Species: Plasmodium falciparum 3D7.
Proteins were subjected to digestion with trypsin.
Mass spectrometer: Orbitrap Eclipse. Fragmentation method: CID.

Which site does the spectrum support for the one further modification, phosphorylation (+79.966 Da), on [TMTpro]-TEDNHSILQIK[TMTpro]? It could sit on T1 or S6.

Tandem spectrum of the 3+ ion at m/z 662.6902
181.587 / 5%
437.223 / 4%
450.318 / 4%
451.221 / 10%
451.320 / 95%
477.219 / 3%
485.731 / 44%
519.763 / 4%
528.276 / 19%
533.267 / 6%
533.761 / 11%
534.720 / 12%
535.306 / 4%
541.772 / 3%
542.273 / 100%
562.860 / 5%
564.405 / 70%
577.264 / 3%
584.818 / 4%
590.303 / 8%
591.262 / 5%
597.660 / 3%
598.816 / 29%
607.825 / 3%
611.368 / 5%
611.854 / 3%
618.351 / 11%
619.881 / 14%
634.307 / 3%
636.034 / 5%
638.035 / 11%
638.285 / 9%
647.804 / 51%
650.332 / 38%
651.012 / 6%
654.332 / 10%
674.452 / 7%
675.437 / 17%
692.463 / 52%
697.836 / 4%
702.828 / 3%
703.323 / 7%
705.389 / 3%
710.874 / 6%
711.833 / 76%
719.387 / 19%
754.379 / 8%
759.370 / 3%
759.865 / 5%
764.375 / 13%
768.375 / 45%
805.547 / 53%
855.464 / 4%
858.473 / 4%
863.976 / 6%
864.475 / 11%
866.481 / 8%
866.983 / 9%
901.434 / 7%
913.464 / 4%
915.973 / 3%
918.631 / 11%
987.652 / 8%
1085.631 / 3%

A fit to b5^2+ at 451.221, b3 at 650.332 and b4 at 764.375 is obtained with S6 and not with T1. The peptide is [TMTpro]-TEDNHS[Phospho]ILQIK[TMTpro], with the modification on S6.

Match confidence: firm
Explained peaks:
  451.221 b5^2+
  451.320 y1
  485.731 b6-H3PO4^2+
  534.720 b6^2+
  535.306 b2
  542.273 b7-H3PO4^2+
  562.860 y7-H3PO4^2+
  564.405 y2
  591.262 b7^2+
  598.816 b8-H3PO4^2+
  611.854 y7^2+
  619.881 y8-H3PO4^2+
  647.804 b8^2+
  650.332 b3
  674.452 y3-H2O
  675.437 y3-NH3
  692.463 y3
  702.828 b9-H2O^2+
  703.323 b9-NH3^2+
  711.833 b9^2+
  719.387 b10-H3PO4^2+
  759.370 b10-H2O^2+
  759.865 b10-NH3^2+
  764.375 b4
  768.375 b10^2+
  805.547 y4
  901.434 b5
  918.631 y5
  987.652 y6-H3PO4
  1085.631 y6